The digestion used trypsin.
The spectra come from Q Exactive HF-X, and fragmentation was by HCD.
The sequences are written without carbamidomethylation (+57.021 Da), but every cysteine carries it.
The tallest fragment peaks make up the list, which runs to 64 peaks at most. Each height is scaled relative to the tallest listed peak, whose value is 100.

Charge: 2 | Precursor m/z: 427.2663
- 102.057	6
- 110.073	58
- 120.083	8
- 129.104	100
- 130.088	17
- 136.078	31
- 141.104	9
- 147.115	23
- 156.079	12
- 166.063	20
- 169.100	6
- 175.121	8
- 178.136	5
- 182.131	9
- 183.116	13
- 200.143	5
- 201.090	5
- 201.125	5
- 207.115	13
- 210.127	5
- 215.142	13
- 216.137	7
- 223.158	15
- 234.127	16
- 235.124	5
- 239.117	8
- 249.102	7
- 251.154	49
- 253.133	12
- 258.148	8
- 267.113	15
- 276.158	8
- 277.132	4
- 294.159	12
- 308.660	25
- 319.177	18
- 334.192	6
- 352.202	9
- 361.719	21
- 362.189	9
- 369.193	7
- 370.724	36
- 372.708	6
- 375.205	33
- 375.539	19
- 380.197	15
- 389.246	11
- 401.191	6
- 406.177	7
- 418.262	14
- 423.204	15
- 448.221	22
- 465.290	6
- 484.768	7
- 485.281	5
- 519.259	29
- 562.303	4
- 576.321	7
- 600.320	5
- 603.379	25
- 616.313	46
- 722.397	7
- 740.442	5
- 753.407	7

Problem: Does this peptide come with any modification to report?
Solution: No, nothing to report.

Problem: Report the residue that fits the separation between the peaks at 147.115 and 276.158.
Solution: Between the peaks lies a gap of 129.043, matching glutamate (E), for which the residue mass is 129.043.

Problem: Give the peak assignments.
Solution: 147.115 y(1) +K, 276.158 y(2) +E, 389.246 y(3) +L, 603.379 y(5) +TI, 740.442 y(6) +H, 370.724 y(6)^2, 251.154 b(2) +LH, 352.202 b(3) +T, 465.290 b(4) +I, 129.104 y(1)-H2O, 130.088 y(1)-NH3, 258.148 y(2)-H2O, 361.719 y(6)-H2O^2, 334.192 b(3)-H2O, 223.158 a(2), 418.262 p-H2O^2, 102.057 immonium E, 110.073 immonium H

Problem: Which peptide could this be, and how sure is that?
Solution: {"LHTILEK": "99%"}